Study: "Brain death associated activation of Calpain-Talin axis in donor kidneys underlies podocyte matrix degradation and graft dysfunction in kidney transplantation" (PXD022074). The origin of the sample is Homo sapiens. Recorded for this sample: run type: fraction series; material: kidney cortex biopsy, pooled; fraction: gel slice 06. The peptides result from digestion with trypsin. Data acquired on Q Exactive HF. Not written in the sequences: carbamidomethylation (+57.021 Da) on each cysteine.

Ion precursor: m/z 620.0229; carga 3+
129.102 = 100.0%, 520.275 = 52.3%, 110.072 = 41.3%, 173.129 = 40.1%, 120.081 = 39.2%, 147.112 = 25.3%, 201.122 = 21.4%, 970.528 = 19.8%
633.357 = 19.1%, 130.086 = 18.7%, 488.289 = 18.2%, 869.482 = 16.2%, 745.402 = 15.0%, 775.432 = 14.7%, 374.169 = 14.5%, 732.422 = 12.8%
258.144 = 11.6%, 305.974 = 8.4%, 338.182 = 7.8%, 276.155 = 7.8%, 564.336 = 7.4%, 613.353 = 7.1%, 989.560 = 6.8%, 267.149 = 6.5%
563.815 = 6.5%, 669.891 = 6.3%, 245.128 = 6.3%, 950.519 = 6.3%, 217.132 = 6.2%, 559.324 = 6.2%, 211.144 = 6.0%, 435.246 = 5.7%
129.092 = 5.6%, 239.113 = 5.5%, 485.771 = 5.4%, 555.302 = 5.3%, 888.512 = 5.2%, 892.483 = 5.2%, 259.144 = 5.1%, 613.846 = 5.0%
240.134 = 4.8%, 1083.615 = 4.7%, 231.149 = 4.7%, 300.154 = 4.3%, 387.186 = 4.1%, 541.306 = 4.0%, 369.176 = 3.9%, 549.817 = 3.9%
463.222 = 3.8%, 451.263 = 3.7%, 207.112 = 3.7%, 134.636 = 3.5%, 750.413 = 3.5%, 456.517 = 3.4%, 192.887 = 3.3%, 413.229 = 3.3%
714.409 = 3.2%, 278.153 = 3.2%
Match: KFSLDALITHVLPFEK - 0.99
Molecular formula: C89H140N20O23; Error: +3.7 ppm; Share of listed intensity explained: 81%; Backbone bonds with an ion: 8 of 15; Precursor neutral mass: 1857.047 Da
Peak assignments: y_1 147.11; y_2 276.16; y_4 520.28; y_5 633.36; y_6 732.42; y_7 869.48; y_7^2 435.25; y_8 970.53; y_8^2 485.77; y_9 1083.62; b_7 775.43; b_8 888.51; b_9 989.56; b_10^2 563.82; b_11^2 613.35; b_12^2 669.89; y_1-18 129.10; y_1-17 130.09; y_2-18 258.14; y_6-18 714.41; b_2-17 259.14; b_10-17^2 555.30; int. SL-28 173.13; int. SL 201.12; int. LP 211.14; int. PF-28 217.13; int. TH 239.11; int. PF 245.13; int. LDA 300.15; int. THV 338.18; int. PFE 374.17; int. SLDA 387.19; int. ITHV 451.26; imm H 110.07; imm F 120.08